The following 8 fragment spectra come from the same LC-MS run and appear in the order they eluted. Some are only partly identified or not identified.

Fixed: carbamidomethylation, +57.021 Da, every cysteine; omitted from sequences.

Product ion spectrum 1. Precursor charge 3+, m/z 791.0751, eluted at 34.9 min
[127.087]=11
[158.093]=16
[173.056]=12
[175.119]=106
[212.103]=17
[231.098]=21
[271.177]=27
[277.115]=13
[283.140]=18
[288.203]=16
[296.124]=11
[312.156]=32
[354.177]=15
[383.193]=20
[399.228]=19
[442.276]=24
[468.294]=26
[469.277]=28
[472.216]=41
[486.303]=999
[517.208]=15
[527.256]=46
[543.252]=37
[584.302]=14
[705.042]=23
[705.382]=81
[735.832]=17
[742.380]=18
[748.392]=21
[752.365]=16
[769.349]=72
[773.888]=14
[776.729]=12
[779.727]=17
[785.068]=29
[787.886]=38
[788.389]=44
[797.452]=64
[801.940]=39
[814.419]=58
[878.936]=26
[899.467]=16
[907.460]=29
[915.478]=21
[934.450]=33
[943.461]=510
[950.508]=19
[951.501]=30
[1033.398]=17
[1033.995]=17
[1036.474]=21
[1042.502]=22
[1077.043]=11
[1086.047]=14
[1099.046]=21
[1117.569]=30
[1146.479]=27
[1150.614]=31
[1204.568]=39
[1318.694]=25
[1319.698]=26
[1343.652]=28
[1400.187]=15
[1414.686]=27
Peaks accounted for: 175.12 [y1 +R]; 288.20 [y2 +L]; 486.30 [y4 +PT]; 797.45 [y7 +PVD]; 399.23 [y7++]; 1150.61 [y11]; 1318.69 [y13 +PA]; 801.94 [y15++ +QR]; 950.51 [y18++ +APE]; 705.04 [y20+++ +GR]; 472.22 [b4]; 543.25 [b5 +A]; 769.35 [b7 +PE]; 527.26 [b9++ +QR]; 752.37 [b14++]; 787.89 [b15++ +A]; 943.46 [b18++ +PVD]; 1042.50 [b20++ +PT]; 1099.05 [b21++ +L]; 158.09 [y1-NH3]; 271.18 [y2-NH3]; 468.29 [y4-H2O]; 469.28 [y4-NH3]; 584.30 [y5-NH3]; 1036.47 [b9-NH3]; 1204.57 [b11-NH3]; 1414.69 [b13-H2O]; 934.45 [b18-H2O++]; 1034.00 [b20-NH3++]; 231.10 [a2]; 785.07 [p-H2O+++]; 212.10 [int PN]; 283.14 [int APN]; 312.16 [int PVD]; 354.18 [int APNA]; 383.19 [int APVD]; 788.39 [b15++ isotope]; 1319.70 [y13 isotope]
Hits:
- EEGRAPEQRPAPNAAPVDPTLR 0.90
Share of listed intensity explained: 82%

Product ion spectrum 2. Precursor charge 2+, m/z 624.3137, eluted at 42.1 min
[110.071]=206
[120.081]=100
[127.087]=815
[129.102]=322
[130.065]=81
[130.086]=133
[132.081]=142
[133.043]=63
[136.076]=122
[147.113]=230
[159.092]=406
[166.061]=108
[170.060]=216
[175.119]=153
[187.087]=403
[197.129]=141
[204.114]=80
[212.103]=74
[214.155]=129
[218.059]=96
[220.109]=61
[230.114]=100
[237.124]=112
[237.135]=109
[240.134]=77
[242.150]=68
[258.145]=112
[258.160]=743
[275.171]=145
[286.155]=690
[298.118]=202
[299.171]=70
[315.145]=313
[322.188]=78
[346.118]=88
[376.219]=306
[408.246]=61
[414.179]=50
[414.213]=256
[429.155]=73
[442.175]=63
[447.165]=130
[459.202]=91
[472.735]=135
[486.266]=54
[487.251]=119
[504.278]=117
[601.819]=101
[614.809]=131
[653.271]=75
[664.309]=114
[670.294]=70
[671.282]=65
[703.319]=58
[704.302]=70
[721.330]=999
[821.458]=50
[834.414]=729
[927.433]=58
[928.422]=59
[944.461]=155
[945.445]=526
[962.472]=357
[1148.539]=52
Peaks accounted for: 147.11 [y1 +K]; 275.17 [y2 +Q]; 376.22 [y3 +T]; 504.28 [y4 +Q]; 664.31 [y5 +C]; 721.33 [y6 +G]; 834.41 [y7 +I]; 962.47 [y8 +Q]; 286.16 [b2 +VW]; 414.21 [b3 +Q]; 129.10 [y1-H2O]; 130.09 [y1-NH3]; 258.15 [y2-NH3]; 486.27 [y4-H2O]; 487.25 [y4-NH3]; 703.32 [y6-H2O]; 704.30 [y6-NH3]; 944.46 [y8-H2O]; 945.45 [y8-NH3]; 472.74 [y8-H2O++]; 258.16 [a2]; 212.10 [int QT-H2O]; 214.16 [int QI-CO]; 218.06 [int GC]; 230.11 [int QT]; 242.15 [int QI]; 299.17 [int QIG]; 315.15 [int WQ]; 346.12 [int GCQ]; 447.17 [int GCQT]; 459.20 [int QIGC]; 133.04 [Imm-C(cam)]; 159.09 [Imm-W]
Hits:
- VWQIGCQTQK 0.99
Share of listed intensity explained: 66%

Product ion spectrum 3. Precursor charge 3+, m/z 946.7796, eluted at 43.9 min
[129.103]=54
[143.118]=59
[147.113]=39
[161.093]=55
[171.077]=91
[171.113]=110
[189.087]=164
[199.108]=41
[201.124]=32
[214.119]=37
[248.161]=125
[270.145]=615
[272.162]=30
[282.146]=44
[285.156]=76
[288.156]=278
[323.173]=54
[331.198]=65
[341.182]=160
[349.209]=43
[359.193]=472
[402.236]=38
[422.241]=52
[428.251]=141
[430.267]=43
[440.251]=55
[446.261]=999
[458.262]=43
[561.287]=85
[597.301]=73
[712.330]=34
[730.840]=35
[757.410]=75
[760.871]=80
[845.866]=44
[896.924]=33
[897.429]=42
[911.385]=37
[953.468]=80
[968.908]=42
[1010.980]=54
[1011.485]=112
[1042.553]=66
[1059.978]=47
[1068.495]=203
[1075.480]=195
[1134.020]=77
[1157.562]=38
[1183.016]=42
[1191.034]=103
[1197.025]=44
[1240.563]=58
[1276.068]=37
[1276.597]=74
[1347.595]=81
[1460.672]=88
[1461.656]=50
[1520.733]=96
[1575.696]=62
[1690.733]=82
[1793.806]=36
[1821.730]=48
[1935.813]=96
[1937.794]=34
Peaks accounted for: 147.11 [y1 +K]; 248.16 [y2 +T]; 349.21 [y3 +T]; 446.26 [y4 +P]; 561.29 [y5 +D]; 757.41 [y7 +PV]; 1042.55 [y9 +RE]; 1520.73 [y13]; 760.87 [y13++]; 896.92 [y16++ +GSQ]; 953.47 [y17++ +L]; 1010.98 [y18++ +D]; 1068.50 [y19++ +N[Deamidated]]; 1134.02 [y20++ +M]; 1191.03 [y21++ +N]; 1240.56 [y22++ +V]; 189.09 [b2 +ST]; 288.16 [b3 +V]; 359.19 [b4 +A]; 458.26 [b5 +V]; 1197.03 [b22++]; 129.10 [y1-H2O]; 331.20 [y3-H2O]; 428.25 [y4-H2O]; 1059.98 [y19-NH3++]; 171.08 [b2-H2O]; 270.15 [b3-H2O]; 341.18 [b4-H2O]; 440.25 [b5-H2O]; 161.09 [a2]; 430.27 [a5]; 143.12 [int VA-CO]; 171.11 [int VA]; 199.11 [int PT]; 201.12 [int TV]; 214.12 [int VN]; 272.16 [int TVA]; 285.16 [int AVN]; 897.43 [y16++ isotope]; 1011.49 [y18++ isotope]
Hits:
- STVAVNMN[Deamidated]DLGSQPHEDREPVDPTTK 0.98
Share of listed intensity explained: 78%

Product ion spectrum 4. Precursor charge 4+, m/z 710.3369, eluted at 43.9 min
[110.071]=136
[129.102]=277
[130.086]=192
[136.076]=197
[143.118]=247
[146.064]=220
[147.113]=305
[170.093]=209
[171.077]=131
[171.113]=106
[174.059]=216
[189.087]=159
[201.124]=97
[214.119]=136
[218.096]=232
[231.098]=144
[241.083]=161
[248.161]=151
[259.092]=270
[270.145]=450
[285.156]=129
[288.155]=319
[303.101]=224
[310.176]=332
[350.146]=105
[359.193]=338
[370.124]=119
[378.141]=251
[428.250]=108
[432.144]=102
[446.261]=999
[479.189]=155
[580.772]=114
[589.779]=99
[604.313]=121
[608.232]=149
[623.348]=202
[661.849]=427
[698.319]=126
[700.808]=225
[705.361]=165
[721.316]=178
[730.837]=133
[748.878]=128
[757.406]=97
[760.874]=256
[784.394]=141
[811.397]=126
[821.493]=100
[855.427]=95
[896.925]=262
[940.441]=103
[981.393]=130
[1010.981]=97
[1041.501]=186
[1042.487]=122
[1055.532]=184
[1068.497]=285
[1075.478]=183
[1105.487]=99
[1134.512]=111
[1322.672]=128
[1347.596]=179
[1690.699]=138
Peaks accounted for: 147.11 [y1 +K]; 248.16 [y2 +T]; 446.26 [y4 +PT]; 757.41 [y7 +PVD]; 760.87 [y13++]; 896.93 [y16++ +GSQ]; 1010.98 [y18++ +DL]; 1068.50 [y19++ +N[Deamidated]]; 189.09 [b2 +ST]; 288.16 [b3 +V]; 359.19 [b4 +A]; 129.10 [y1-H2O]; 130.09 [y1-NH3]; 428.25 [y4-H2O]; 171.08 [b2-H2O]; 270.15 [b3-H2O]; 285.16 [int AVN]; 479.19 [int PHED]; 110.07 [Imm-H]
Hits:
- STVAVNMN[Deamidated]DLGSQPHEDREPVDPTTK 0.80
- STVAVN[Deamidated]MNDLGSQPHEDREPVDPTTK 0.05

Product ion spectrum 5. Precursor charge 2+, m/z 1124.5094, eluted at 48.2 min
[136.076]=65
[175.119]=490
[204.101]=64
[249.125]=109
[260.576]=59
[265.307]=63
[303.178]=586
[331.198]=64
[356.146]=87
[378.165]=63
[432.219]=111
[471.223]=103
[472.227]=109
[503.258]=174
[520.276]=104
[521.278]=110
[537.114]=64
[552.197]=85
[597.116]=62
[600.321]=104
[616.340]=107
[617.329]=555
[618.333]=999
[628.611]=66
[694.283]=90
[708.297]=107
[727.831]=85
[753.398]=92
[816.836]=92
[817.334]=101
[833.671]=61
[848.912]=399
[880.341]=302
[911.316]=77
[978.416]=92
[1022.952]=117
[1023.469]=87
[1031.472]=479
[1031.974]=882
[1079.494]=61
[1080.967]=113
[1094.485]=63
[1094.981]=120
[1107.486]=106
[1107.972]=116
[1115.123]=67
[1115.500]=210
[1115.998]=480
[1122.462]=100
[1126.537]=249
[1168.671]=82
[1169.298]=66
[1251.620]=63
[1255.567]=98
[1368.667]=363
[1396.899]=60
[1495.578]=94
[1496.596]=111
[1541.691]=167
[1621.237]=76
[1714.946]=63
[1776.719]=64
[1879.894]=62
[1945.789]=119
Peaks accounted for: 175.12 [y1 +R]; 303.18 [y2 +Q]; 432.22 [y3 +E]; 503.26 [y4 +A]; 616.34 [y5 +I]; 753.40 [y6 +H]; 1126.54 [y9 +NQM]; 1255.57 [y10 +E]; 1368.67 [y11 +L]; 848.91 [y14++ +RGD]; 1031.47 [y17++ +SYD]; 552.20 [b5]; 708.30 [b6 +R]; 880.34 [b8 +GD]; 1122.46 [b10 +LE]; 816.84 [b14++]; 1022.95 [y17-NH3++]; 1115.50 [p-H2O++]; 1116.00 [p-NH3++]; 136.08 [Imm-Y]; 817.33 [b14++ isotope]; 1031.97 [y17++ isotope]
Hits:
- ADSYDRGDLENQMHIAEQR 0.99
Share of listed intensity explained: 53%

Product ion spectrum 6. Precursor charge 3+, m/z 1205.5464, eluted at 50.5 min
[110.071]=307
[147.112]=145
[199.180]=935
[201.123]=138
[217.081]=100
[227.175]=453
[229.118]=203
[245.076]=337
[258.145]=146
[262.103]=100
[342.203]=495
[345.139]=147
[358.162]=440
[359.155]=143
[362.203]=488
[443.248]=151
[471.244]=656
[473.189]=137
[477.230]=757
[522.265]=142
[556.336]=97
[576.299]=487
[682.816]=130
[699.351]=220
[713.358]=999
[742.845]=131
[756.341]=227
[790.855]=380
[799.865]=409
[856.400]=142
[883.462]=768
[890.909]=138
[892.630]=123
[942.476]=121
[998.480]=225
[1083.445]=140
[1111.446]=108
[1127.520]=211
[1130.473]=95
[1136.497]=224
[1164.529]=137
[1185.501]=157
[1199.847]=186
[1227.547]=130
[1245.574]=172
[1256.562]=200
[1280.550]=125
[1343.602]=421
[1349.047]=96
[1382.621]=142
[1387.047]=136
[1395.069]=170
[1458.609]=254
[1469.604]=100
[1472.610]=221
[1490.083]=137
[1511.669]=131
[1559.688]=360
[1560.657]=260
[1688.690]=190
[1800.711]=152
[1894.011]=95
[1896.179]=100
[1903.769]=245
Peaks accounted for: 147.11 [y1 +K]; 362.20 [y3 +SQ]; 477.23 [y4 +D]; 576.30 [y5 +V]; 713.36 [y6 +H]; 883.46 [y8 +GI]; 998.48 [y9 +D]; 1127.52 [y10 +E]; 1256.56 [y11 +E]; 1343.60 [y12 +S]; 1559.69 [y14 +SE]; 1185.50 [y21++]; 1458.61 [y26++]; 227.18 [b2 +IL]; 342.20 [b3 +D]; 471.24 [b4 +E]; 699.35 [b6 +LD]; 942.48 [b8 +KD]; 1245.57 [b11 +DST]; 1382.62 [b12 +H]; 1511.67 [b13 +E]; 756.34 [b13++]; 799.87 [b14++ +S]; 856.40 [b15++ +L]; 1136.50 [b20++]; 1395.07 [b25++]; 258.15 [y2-NH3]; 1227.55 [y22-NH3++]; 682.82 [b12-H2O++]; 790.86 [b14-H2O++]; 890.91 [b16-H2O++]; 199.18 [a2]; 443.25 [a4]; 1199.85 [p-NH3+++]; 201.12 [int SL]; 217.08 [int ES]; 229.12 [int LD]; 245.08 [int DE]; 345.14 [int SQE]; 358.16 [int LDE]; 359.16 [int DKD]; 473.19 [int DELD]; 110.07 [Imm-H]
Hits:
- ILDELDKDDSTHESLSQESESEEDGIHVDSQK 0.99
Share of listed intensity explained: 82%

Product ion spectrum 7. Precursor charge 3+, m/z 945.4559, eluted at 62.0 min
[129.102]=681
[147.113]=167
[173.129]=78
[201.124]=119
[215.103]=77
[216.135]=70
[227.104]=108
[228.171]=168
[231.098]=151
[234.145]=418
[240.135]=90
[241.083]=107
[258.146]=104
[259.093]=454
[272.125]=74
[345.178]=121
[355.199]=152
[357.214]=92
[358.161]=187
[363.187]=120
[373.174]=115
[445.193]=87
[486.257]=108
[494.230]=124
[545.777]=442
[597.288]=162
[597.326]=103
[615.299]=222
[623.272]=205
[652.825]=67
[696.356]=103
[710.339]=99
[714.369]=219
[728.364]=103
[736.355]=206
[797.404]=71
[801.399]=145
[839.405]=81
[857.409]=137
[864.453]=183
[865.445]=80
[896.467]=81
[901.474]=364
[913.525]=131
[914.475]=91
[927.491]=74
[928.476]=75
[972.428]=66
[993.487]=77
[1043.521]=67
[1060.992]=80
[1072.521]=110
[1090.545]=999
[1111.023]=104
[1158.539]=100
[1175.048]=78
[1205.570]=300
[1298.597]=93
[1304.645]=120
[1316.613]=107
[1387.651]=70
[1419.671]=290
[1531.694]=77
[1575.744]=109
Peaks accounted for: 147.11 [y1 +K]; 234.15 [y2 +S]; 363.19 [y3 +E]; 494.23 [y4 +M]; 623.27 [y5 +E]; 736.36 [y6 +L]; 864.45 [y7 +K]; 993.49 [y8 +E]; 1090.55 [y9 +P]; 545.78 [y9++]; 1205.57 [y10 +D]; 1304.65 [y11 +V]; 652.83 [y11++]; 1419.67 [y12 +D]; 710.34 [y12++]; 1575.74 [y14 +GV]; 1060.99 [y19++]; 1175.05 [y21++ +EV]; 259.09 [b2 +EE]; 358.16 [b3 +V]; 486.26 [b4 +K]; 615.30 [b5 +E]; 714.37 [b6 +V]; 801.40 [b7 +S]; 914.48 [b8 +I]; 1043.52 [b9 +E]; 1158.54 [b10 +D]; 1316.61 [b12 +TG]; 129.10 [y1-H2O]; 216.14 [y2-H2O]; 345.18 [y3-H2O]; 1072.52 [y9-H2O]; 241.08 [b2-H2O]; 597.29 [b5-H2O]; 696.36 [b6-H2O]; 896.47 [b8-H2O]; 1298.60 [b12-H2O]; 231.10 [a2]; 173.13 [int SI-CO]; 201.12 [int SI]; 215.10 [int VD]; 227.10 [int PE]; 228.17 [int VK]; 240.14 [int KE-H2O]; 258.15 [int KE]; 272.13 [int GVD]; 355.20 [int PEK]; 357.21 [int EVK]; 373.17 [int DTGV]; 445.19 [int SIED]; 597.33 [int PEKLE]; 728.36 [int PEKLEM]
Hits:
- EEVKEVSIEDTGVDVDPEKLEMESK 0.99
Share of listed intensity explained: 87%

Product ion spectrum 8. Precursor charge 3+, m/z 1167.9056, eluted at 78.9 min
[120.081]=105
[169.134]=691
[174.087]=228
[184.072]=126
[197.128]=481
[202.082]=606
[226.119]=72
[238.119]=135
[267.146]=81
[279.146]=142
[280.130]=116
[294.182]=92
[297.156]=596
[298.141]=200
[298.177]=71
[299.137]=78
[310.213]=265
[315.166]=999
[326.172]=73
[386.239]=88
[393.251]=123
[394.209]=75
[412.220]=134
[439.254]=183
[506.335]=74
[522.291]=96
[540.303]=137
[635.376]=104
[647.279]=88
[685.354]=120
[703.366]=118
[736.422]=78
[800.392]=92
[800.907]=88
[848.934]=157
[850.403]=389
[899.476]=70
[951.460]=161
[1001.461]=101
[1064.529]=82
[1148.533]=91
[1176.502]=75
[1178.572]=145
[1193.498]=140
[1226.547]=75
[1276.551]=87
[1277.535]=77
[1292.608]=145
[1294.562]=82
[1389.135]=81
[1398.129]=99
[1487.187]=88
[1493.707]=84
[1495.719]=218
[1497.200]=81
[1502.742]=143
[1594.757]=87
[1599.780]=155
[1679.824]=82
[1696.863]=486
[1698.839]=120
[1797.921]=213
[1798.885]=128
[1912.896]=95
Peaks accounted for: 850.40 [y7]; 951.46 [y8 +T]; 1064.53 [y9 +L]; 1178.57 [y10 +N]; 1292.61 [y11 +N]; 703.37 [y12++ +L]; 1502.74 [y13 +P]; 1696.86 [y15 +PP]; 848.93 [y15++]; 1797.92 [y16 +T]; 899.48 [y16++]; 1495.72 [y26++]; 202.08 [b2 +NS]; 315.17 [b3 +L]; 412.22 [b4 +P]; 1679.82 [y15-NH3]; 1389.14 [y24-NH3++]; 1487.19 [y26-NH3++]; 184.07 [b2-H2O]; 297.16 [b3-H2O]; 298.14 [b3-NH3]; 394.21 [b4-H2O]; 174.09 [a2]; 169.13 [int PV-CO]; 197.13 [int PV]; 294.18 [int PVP]; 298.18 [int SLP]; 310.21 [int LPV]; 393.25 [int PVPV]; 439.25 [int PVLE]; 506.34 [int PVPVL]; 540.30 [int PVLET]; 635.38 [int PVPVLE]; 647.28 [int PYRDD]
Hits:
- NSLPVPVLETYNTCDTPPPLNNLTPYRDDGK isolated at M+1 0.85
- NSLPVPVLETYN[Deamidated]TCDTPPPLNNLTPYRDDGK 0.05
Share of listed intensity explained: 73%

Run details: The sample material stems from Homo sapiens. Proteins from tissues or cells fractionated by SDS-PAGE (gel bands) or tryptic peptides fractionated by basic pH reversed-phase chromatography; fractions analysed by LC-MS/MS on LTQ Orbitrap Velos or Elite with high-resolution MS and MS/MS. The sample: clinical group: histologically normal; time: adult; material: testis; extract: basic reversed-phase peptide fractionation; method: basic reversed-phase fractionation, LTQ Orbitrap Elite; fraction: 19. Cleaved with trypsin. The peptide ions were fragmented by HCD.